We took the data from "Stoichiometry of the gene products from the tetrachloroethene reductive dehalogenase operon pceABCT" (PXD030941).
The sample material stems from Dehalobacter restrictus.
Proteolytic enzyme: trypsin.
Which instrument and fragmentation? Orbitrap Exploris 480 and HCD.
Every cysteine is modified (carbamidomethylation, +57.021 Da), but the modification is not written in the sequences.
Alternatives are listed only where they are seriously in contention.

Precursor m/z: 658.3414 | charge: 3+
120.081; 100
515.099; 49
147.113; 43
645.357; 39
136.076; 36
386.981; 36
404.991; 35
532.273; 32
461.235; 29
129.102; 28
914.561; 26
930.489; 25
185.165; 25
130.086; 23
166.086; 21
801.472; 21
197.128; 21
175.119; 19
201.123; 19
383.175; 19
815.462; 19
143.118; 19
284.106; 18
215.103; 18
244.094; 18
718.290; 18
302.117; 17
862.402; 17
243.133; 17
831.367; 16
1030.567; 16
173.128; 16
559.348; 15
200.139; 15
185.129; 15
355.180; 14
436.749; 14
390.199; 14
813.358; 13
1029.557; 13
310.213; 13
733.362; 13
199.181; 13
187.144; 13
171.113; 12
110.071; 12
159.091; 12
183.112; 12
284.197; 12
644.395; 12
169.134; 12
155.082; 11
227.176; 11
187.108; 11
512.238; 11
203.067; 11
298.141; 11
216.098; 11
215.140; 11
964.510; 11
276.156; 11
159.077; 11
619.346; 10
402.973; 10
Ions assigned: y1-H2O at 129.102 | y1-NH3 at 130.086 | y1 at 147.113 | b2 at 203.067 | y2 at 276.156 | LGI internal at 284.197 | y3 at 390.199 | y4 at 461.235 | y5 at 532.273 | y6 at 645.357 | b7 at 718.290 | b8-H2O at 813.358 | y8 at 815.462 | b8 at 831.367 | y9 at 930.489 | y10 at 1029.557 | y10 M+1 at 1030.567
Suggested sequence: SDESELGIIVDGILAANEK (0.99)
PTMs: none
Formula: C84H141N21O33
Intensity explained: 29%
Source protein: Aspartyl/glutamyl-tRNA(Asn/Gln) amidotransferase subunit B (gatB, A0A857DJY0)
Location: 422-440
Protein's organism: Dehalobacter restrictus